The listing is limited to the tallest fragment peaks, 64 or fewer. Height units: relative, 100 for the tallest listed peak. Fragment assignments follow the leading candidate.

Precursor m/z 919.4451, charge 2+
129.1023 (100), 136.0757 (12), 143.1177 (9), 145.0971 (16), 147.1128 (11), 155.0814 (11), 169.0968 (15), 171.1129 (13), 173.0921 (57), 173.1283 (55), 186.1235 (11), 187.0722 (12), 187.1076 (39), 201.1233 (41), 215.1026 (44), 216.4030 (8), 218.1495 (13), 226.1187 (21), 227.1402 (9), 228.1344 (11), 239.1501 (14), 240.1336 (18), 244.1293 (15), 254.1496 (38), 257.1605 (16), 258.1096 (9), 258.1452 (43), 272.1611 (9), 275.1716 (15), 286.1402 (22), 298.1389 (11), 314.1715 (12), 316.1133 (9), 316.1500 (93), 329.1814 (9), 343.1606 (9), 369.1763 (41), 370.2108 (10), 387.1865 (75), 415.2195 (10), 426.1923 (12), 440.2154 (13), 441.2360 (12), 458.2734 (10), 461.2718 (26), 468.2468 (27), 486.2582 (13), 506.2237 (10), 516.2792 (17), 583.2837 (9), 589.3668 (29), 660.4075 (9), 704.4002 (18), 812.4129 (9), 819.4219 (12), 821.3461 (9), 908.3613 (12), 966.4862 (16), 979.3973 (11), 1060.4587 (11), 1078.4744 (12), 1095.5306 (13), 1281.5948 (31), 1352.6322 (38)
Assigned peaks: 147.1128 y1, 275.1716 y2, 461.2718 y4, 589.3668 y5, 704.4002 y6, 819.4219 y7, 966.4862 y8, 1095.5306 y9, 1281.5948 y11, 1352.6322 y12, 173.0921 b2, 272.1611 b3, 387.1865 b4, 486.2582 b5, 129.1023 y1-H2O, 257.1605 y2-H2O, 258.1452 y2-NH3, 155.0814 b2-H2O, 254.1496 b3-H2O, 369.1763 b4-H2O, 468.2468 b5-H2O, 145.0971 a2, 228.1344 internal VAG, 258.1096 internal AGE, 286.1402 internal DVA, 298.1389 internal TVD-H2O, 314.1715 internal VDV, 316.1133 internal GEE, 316.1500 internal TVD, 343.1606 internal DVAG, 415.2195 internal TVDV, 506.2237 internal FDDK
Suggested sequence: ATVDVAGEEFDDKSVQK, probability 0.99
Formula: C78H124N20O31
Calculated monoisotopic mass: 1836.8741 Da
Precursor error: +0.8 ppm
Share of listed intensity explained: 62%
Cleavages seen: 13 of 16
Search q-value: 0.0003
Observed mass: 1836.876 Da
Stretches of unproven order: A1-T2, G7-E8, S14-V15

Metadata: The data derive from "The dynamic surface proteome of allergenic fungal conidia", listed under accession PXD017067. Recorded for this sample: organism: Alternaria alternata; material: resting conidia. Proteolysis was carried out with trypsin. Run on Q Exactive.